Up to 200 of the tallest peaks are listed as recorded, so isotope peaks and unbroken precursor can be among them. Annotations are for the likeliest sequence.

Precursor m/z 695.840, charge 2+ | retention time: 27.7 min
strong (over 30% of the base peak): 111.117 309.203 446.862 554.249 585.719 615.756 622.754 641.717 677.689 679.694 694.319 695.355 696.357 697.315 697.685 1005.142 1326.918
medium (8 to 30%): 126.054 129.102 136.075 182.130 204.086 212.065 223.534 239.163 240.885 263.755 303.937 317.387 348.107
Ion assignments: 554.25: y5; 182.13: b2-H2O; 136.08: imm. Y
Peptide matches: {"KALGC[+57.0215]HAVVGYSE": 0.60, "another sequence or form": 0.40}

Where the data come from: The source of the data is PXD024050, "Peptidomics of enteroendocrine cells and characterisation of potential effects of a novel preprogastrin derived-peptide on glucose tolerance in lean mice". The biological material was derived from Mus musculus. The peptides were analyzed without enzymatic digestion. These spectra were measured on Q Exactive.